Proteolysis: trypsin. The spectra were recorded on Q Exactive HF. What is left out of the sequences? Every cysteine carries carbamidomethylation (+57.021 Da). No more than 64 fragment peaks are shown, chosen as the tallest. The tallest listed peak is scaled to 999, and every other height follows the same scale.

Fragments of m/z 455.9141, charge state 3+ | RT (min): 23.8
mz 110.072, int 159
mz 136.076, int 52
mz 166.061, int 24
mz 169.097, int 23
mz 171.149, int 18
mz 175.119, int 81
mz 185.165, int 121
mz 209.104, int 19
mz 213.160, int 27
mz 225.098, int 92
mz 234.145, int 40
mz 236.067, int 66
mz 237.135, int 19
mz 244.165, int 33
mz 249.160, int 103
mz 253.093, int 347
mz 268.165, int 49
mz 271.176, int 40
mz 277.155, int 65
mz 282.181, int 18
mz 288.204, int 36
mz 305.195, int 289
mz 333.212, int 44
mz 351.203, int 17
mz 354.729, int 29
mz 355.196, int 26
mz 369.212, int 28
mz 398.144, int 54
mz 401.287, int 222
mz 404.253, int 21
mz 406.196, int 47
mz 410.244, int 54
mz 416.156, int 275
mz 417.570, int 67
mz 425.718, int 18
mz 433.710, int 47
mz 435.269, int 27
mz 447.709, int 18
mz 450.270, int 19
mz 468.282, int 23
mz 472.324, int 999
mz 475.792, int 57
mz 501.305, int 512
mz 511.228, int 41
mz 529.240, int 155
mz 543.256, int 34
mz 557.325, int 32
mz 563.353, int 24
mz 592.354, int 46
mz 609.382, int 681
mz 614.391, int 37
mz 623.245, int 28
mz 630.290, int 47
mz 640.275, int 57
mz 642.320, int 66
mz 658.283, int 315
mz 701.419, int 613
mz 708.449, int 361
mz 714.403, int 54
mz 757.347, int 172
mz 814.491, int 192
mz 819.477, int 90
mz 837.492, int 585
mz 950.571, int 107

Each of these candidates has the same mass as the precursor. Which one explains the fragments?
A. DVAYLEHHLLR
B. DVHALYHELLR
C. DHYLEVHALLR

C

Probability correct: 0.99
Identified fragments:
immonium H: 110.072
immonium Y: 136.076
y(1): 175.119
internal-HA: 209.104
a(2): 225.098
internal-VH: 237.135
internal-YL-28: 249.160
b(2): 253.093
y(2)-17: 271.176
internal-YL: 277.155
y(2): 288.204
y(5)^2: 305.195
y(6)^2: 354.729
b(3)-18: 398.144
y(3): 401.287
internal-YLE: 406.196
y(7)-18^2: 410.244
b(3): 416.156
y(10)^3: 417.570
internal-HALL: 435.269
b(7)^2: 447.709
y(4): 472.324
y(8)^2: 475.792
b(4)-18: 511.228
b(4): 529.240
internal-HYLE: 543.256
y(9)^2: 557.325
y(5)-17: 592.354
y(5): 609.382
a(5): 630.290
b(5)-18: 640.275
b(5): 658.283
y(6): 708.449
b(6): 757.347
y(7)-18: 819.477
y(7): 837.492
y(8): 950.571